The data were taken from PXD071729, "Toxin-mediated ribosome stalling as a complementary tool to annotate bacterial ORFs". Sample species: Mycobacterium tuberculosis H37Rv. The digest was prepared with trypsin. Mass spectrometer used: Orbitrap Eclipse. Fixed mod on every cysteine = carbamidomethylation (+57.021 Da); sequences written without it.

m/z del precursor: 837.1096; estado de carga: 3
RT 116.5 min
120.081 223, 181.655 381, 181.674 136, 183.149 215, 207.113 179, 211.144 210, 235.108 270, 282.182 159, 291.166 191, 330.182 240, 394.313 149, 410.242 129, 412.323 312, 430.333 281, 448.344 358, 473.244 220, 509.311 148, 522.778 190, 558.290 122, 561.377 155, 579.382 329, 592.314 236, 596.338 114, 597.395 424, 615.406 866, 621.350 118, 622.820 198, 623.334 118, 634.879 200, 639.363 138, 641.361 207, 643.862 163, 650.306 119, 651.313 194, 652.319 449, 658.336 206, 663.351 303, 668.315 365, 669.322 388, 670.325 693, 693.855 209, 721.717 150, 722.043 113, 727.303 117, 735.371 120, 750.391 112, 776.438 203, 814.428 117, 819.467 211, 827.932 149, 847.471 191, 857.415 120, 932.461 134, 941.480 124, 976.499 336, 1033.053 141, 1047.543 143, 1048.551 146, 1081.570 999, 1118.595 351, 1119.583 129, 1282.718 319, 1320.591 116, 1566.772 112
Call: FSIPLAQVSPHDVAEAAIAGMLSGK
Conf.: secure, 99%
Calculated monoisotopic mass: 2508.3046 Da | Matched intensity: 35% | Cleavages seen: 12 of 24 | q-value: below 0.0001 | Source protein: Possible ketoacyl reductase (Rv1544, Q10782) | Position in protein: 203-227 | Species: Mycobacterium tuberculosis | Measured neutral mass: 2508.307 Da
Explained peaks: 1081.570 y22 2+, 1118.595 y12, 976.499 y20 2+, 663.351 y7, 235.108 b2, 330.182 b3-H2O, 592.314 y6, 120.081 imm. F, 658.336 y14-NH3 2+, 776.438 y8, 291.166 y3, 847.471 y9, 207.113 a2, 282.182 internal PLA, 509.311 internal PLAQV, 1048.551 y11 isotope, 1047.543 y11, 1033.053 y21 2+, 932.461 y19-NH3 2+, 410.242 internal PLAQ, 735.371 y15 2+, 596.338 internal PLAQVS